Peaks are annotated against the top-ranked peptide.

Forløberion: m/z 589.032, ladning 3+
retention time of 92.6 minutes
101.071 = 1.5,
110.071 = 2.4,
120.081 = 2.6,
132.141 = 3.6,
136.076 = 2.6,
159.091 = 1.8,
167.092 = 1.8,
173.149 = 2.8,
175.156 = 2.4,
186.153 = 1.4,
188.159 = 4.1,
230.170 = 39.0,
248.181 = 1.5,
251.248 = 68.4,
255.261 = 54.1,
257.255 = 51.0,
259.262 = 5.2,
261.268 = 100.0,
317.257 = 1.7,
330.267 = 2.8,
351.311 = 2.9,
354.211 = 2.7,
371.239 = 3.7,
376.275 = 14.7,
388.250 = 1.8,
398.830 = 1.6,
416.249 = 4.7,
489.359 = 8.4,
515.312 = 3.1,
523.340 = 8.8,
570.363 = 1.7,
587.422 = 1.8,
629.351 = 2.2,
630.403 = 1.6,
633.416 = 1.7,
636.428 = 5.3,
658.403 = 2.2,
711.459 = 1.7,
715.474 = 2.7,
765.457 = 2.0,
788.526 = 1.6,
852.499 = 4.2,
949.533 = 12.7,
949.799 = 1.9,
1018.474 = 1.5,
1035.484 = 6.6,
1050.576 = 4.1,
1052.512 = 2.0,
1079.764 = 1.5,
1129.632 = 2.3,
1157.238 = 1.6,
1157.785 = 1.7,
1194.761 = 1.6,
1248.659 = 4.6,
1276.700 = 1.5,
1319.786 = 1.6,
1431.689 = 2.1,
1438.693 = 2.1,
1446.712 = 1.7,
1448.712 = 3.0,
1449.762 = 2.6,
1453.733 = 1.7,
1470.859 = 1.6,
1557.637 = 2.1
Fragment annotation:
101.071	immonium Q
120.081	immonium F
230.170	whole tag
376.275	y1
489.359	y2
587.422	b1
636.428	y3
715.474	b2
765.457	y4
788.526	a3
852.499	y5
Putative peptide: (tmt)-K(tmt)QTPSEFLK(tmt) (very likely, 90%)
Modified residues: a TMT 6/10/11-plex tag on the N-terminus, a TMT 6/10/11-plex tag on K1 and a TMT 6/10/11-plex tag on K9
Formula: C73[13C]12H140N15[15N]3O21
Calculated monoisotopic mass: 1764.0754 Da
Matched intensity: 17%
Backbone bonds with an ion: 7 of 8
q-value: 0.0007
Species: Mytilus galloprovincialis
Observed mass: 1764.074 Da
Order not shown by the fragments: T3-P4

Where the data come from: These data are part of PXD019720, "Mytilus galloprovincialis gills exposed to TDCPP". In terms of species, the sample is from Mytilus galloprovincialis. Recorded for this sample: run type: fraction series; material: gills; mixed conditions: control, solvent control (acetone) and TDCPP 10 µg/L at 7 and 28 days; extract: high pH reversed-phase peptide fraction; fraction: fraction 7. Enzymatic digestion was performed using trypsin. MS instrument: LTQ Orbitrap Elite.